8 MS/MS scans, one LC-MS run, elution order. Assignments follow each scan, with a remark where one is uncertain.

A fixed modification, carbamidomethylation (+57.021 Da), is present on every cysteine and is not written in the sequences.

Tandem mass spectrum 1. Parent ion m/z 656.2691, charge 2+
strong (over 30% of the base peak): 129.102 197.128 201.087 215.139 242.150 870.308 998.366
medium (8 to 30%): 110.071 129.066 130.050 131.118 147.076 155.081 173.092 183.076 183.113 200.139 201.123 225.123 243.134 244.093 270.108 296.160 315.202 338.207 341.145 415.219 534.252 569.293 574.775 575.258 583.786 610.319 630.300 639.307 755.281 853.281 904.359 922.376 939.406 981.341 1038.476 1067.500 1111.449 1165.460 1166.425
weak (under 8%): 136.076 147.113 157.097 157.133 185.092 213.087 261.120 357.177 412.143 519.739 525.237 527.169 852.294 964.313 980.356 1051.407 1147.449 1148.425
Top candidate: no peptide assigned

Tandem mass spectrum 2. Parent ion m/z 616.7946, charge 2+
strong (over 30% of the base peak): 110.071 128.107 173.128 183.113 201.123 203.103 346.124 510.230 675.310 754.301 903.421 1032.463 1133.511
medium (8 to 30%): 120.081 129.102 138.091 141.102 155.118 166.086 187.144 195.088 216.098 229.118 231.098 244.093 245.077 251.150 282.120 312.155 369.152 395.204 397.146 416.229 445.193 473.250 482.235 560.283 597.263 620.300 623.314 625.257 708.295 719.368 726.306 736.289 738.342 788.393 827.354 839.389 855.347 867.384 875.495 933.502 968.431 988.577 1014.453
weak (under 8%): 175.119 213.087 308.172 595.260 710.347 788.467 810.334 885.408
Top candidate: VTEDLDSGHLF
ID confidence: 99%
Molecular formula: C54H81N13O20 | Protein's organism: Bos taurus | Cleavage: one end was not made by the enzyme
Fragment annotation:
* 110.071 = imm H
* 120.081 = imm F
* 166.086 = y1
* 173.128 = a2
* 183.113 = b2-H2O
* 195.088 = int GH
* 201.123 = b2
* 203.103 = int TE-CO
* 213.087 = int TE-H2O
* 229.118 = int DL
* 231.098 = int TE
* 245.077 = int ED
* 251.150 = int HL
* 282.120 = int SGH
* 308.172 = int GHL
* 312.155 = b3-H2O
* 346.124 = int TED
* 395.204 = int SGHL
* 397.146 = int DSGH
* 416.229 = y3
* 445.193 = b4
* 473.250 = y4
* 560.283 = y5
* 675.310 = y6
* 788.393 = y7
* 885.408 = y8-H2O
* 903.421 = y8
* 1014.453 = y9-H2O
* 1032.463 = y9
* 1133.511 = y10

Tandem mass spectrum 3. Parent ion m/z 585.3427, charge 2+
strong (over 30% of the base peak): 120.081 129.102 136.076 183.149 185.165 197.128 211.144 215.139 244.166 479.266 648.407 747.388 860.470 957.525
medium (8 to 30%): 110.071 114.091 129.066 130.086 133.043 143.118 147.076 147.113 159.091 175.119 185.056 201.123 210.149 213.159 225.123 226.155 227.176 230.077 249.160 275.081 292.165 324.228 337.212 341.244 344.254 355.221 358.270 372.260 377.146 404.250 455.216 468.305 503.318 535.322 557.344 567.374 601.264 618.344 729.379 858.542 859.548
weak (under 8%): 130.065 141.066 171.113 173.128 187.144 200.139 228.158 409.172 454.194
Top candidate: LVPIEDVGSLK
ID confidence: 99%
Molecular formula: C53H92N12O17 | Protein's organism: Bos taurus | Cleavage: one end was not made by the enzyme
Fragment annotation:
* 129.102 = y1-H2O
* 130.086 = y1-NH3
* 147.113 = y1
* 185.165 = a2
* 213.159 = b2
* 404.250 = y4
* 455.216 = int PIED
* 479.266 = y9^2
* 503.318 = y5
* 618.344 = y6
* 729.379 = y7-H2O
* 747.388 = y7
* 860.470 = y8
* 957.525 = y9

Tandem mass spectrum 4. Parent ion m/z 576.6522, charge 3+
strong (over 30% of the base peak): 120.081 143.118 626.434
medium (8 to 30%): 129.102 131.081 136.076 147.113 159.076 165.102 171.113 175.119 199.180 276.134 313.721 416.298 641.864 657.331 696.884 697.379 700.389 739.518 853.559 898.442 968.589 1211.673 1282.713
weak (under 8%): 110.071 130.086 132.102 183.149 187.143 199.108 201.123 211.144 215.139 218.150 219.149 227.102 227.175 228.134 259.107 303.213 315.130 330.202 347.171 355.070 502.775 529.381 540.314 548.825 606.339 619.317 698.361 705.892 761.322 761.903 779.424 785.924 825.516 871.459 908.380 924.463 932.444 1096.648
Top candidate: AVFQAN(+0.98)QDNLPILKR
ID confidence: 99%
Molecular formula: C77H126N22O23 | Protein's organism: Bos taurus
Fragment annotation:
* 120.081 = imm F
* 143.118 = a2
* 171.113 = b2
* 175.119 = y1
* 183.149 = int LP-CO
* 199.180 = int IL-CO
* 211.144 = int LP
* 227.175 = int IL
* 228.134 = int NL
* 276.134 = int FQ
* 303.213 = y2
* 313.721 = y5^2
* 315.130 = int QAN(+0.98)
* 347.171 = int FQA
* 416.298 = y3
* 529.381 = y4
* 540.314 = y9-NH3^2
* 548.825 = y9^2
* 606.339 = y10^2
* 626.434 = y5
* 641.864 = y11^2
* 696.884 = y12-H2O^2
* 697.379 = y12-NH3^2
* 705.892 = y12^2
* 739.518 = y6
* 779.424 = y13^2
* 853.559 = y7
* 968.589 = y8
* 1096.648 = y9
* 1211.673 = y10
* 1282.713 = y11

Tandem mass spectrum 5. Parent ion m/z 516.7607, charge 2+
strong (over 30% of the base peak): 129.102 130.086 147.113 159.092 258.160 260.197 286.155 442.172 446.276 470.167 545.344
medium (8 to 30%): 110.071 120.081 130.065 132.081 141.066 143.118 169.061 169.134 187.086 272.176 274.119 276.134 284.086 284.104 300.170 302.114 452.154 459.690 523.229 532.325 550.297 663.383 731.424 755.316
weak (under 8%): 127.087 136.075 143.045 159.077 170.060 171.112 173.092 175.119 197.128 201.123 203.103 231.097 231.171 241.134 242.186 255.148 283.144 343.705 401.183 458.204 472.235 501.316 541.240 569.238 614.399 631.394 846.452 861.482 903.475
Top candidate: EGDWVWLK
ID confidence: 99%
Molecular formula: C50H69N11O13 | Cleavage: one end was not made by the enzyme
Fragment annotation:
* 129.102 = y1-H2O
* 130.086 = y1-NH3
* 147.113 = y1
* 159.077 = a2
* 159.092 = imm W
* 169.061 = b2-H2O
* 242.186 = y2-H2O
* 258.160 = int WV-CO
* 260.197 = y2
* 272.176 = int WL-CO
* 274.119 = int DW-CO
* 284.086 = b3-H2O
* 286.155 = int WV
* 300.170 = int WL
* 302.114 = int DW
* 401.183 = int DWV
* 446.276 = y3
* 458.204 = int GDWV
* 470.167 = b4-H2O
* 472.235 = int WVW
* 545.344 = y4
* 569.238 = b5-H2O
* 731.424 = y5
* 755.316 = b6-H2O
* 846.452 = y6
* 903.475 = y7

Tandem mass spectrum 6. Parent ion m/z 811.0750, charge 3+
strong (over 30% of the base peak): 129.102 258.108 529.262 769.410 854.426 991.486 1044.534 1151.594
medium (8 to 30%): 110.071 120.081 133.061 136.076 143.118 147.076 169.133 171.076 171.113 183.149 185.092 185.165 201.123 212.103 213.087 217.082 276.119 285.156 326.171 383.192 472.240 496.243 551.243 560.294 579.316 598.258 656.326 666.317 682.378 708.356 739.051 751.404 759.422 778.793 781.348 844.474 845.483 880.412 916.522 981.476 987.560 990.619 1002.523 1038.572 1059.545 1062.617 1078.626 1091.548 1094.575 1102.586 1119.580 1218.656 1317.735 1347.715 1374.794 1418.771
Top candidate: TDPNSNDGLVTVVKPIDFETNR
ID confidence: 99%
Molecular formula: C104H167N29O38 | Protein's organism: Bos taurus | Cleavage: one end was not made by the enzyme
Fragment annotation:
* 120.081 = imm F
* 217.082 = b2
* 326.171 = int PID
* 496.243 = y8^2
* 560.294 = y9^2
* 666.317 = y5
* 739.051 = y20^3
* 759.422 = y13^2
* 781.348 = y6
* 844.474 = y15^2
* 991.486 = y8
* 1002.523 = y18^2
* 1059.545 = y19^2
* 1119.580 = y9
* 1218.656 = y10
* 1418.771 = y12

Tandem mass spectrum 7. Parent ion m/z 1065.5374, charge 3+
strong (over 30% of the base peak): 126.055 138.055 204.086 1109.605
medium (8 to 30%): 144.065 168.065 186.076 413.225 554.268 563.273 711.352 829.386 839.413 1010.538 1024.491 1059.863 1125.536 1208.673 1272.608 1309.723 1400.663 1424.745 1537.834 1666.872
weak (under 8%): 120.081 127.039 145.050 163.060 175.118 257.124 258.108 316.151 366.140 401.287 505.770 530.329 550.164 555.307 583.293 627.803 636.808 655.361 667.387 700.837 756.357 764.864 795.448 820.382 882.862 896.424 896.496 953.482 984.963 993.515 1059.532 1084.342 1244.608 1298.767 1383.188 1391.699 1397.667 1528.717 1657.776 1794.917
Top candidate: RGAGAP(+15.99)GQQGQTFQQELDTVVNTQHEILR
ID confidence: 75%
Fragment annotation:
* 120.081 = imm F
* 175.118 = y1
* 257.124 = int QQ
* 258.108 = int QE
* 316.151 = int DTV
* 401.287 = y3
* 413.225 = b5
* 505.770 = y8^2
* 530.329 = y4
* 554.268 = b12-H2O^2
* 555.307 = y9^2
* 563.273 = b12^2
* 583.293 = b7
* 627.803 = b13-H2O^2
* 636.808 = b13^2
* 655.361 = y11^2
* 667.387 = y5
* 700.837 = b14^2
* 711.352 = b8
* 756.357 = b15-NH3^2
* 764.864 = b15^2
* 795.448 = y6
* 820.382 = b16-H2O^2
* 829.386 = b16^2
* 839.413 = b9
* 896.424 = b10
* 896.496 = y7
* 953.482 = y16-NH3^2
* 984.963 = b19-H2O^2
* 993.515 = y8-NH3
* 1010.538 = y8
* 1024.491 = b11
* 1059.532 = precursor-H2O^3
* 1059.863 = precursor-NH3^3
* 1109.605 = y9
* 1125.536 = b12
* 1208.673 = y10
* 1244.608 = a13
* 1272.608 = b13
* 1309.723 = y11
* 1383.188 = y24-NH3^2
* 1391.699 = y24^2
* 1397.667 = b26^2
* 1400.663 = b14
* 1424.745 = y12
* 1528.717 = b15
* 1537.834 = y13
* 1657.776 = b16
* 1666.872 = y14
* 1794.917 = y15

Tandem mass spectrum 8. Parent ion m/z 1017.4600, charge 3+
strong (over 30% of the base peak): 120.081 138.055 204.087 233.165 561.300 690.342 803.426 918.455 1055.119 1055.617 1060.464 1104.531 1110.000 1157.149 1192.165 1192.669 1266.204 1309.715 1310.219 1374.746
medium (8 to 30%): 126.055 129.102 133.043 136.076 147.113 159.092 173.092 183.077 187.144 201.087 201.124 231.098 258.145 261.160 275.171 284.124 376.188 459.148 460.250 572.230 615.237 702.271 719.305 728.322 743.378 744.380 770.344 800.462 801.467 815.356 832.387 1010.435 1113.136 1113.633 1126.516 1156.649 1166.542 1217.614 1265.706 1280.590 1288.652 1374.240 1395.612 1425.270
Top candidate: FLDDNNIVTSSGDTTCALWDIETGQQK, carrying a sodium ion in place of a proton (+21.982 Da) at an undetermined site
ID confidence: 90%
Protein's organism: Bos taurus
Fragment annotation:
* 120.081 = imm F
* 129.102 = y1-H2O
* 133.043 = imm C(cam)
* 147.113 = y1
* 159.092 = imm W
* 201.124 = int VT
* 231.098 = int ET
* 233.165 = a2
* 258.145 = y2-NH3
* 261.160 = b2
* 275.171 = y2
* 376.188 = b3
* 459.148 = int DDNN
* 460.250 = y4
* 561.300 = y5
* 690.342 = y6
* 702.271 = b6-NH3
* 719.305 = b6
* 803.426 = y7
* 815.356 = b7-NH3
* 832.387 = b7
* 918.455 = y8
* 1060.464 = y19^2
* 1104.531 = y9
* 1110.000 = y20^2
* 1166.542 = y21^2
* 1217.614 = y10
* 1280.590 = y23^2
* 1288.652 = y11
* 1395.612 = y25^2

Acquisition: Species sampled: Bos taurus. The sample: material: rod outer segment membranes. The protein sample was treated with trypsin for digestion. The fragmentation method was HCD, and the measurements were made on Orbitrap Exploris 480.